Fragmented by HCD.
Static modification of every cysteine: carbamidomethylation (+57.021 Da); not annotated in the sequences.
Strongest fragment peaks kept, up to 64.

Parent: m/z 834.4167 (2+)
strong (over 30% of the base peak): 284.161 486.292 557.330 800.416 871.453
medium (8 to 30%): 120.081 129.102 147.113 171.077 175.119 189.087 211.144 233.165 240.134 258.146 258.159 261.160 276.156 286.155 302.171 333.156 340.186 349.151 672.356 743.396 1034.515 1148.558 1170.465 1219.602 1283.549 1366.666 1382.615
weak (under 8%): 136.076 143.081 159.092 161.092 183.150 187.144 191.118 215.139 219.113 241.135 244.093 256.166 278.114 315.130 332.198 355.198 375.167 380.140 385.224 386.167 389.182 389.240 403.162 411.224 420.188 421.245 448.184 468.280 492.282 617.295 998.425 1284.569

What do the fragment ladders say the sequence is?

Precursor record: m/z 834.4167 | charge 2+ | neutral mass 1666.819 Da.

Reading from the C-terminal end, the y series starts at water plus a proton (19.018):
y1 147.113: +128.095 = K
y2 276.156: +129.043 = E
y3 389.240: +113.084 = L/I
y4 486.292: +97.052 = P
y5 557.330: +71.038 = A
y6 672.356: +115.026 = D
y7 743.396: +71.040 = A
y8 800.416: +57.020 = G
y9 871.453: +71.037 = A
y10 1034.515: +163.062 = Y
y11 1148.558: +114.043 = N
y12 1219.602: +71.044 = A
y13 1366.666: +147.064 = F
Between the last y ion and the whole peptide (MH+): 301.16 = residues not identified by this step

b series, N-terminal residue first, counted from a proton (1.007):
b2 189.087: +188.080 = tentatively G + M, or S + T, order unknown
b3 302.171: +113.084 = L/I

Together the steps give [gap 188.080]LFANYAGADAPLEK, with each open stretch written as its mass. Any L could be I.

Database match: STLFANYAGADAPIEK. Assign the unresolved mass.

188.080 Da is ST, whose residues add up to 188.080.
Peptide mass: 1666.820 Da (calculated).

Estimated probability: 99%
Fragment assignments:
120.08  imm. F
129.10  y1-H2O
136.08  imm. Y
147.11  y1
161.09  a2
171.08  b2-H2O
183.15  internal PI-CO
187.14  internal TL-CO
189.09  b2
191.12  internal FA-CO
211.14  internal PI
215.14  internal TL
219.11  internal FA
233.17  internal LF-CO
244.09  internal GAD
258.15  y2-H2O
261.16  internal LF
276.16  y2
278.11  internal NY
284.16  b3-H2O
302.17  b3
315.13  internal AGAD
332.20  internal LFA
333.16  internal FAN
340.19  internal PIE
349.15  internal ANY
389.24  y3
411.22  internal APIE
420.19  internal ANYA
468.28  y4-H2O
486.29  y4
557.33  y5
617.30  b6-NH3
672.36  y6
743.40  y7
800.42  y8
871.45  y9
1034.52  y10
1148.56  y11
1219.60  y12
1366.67  y13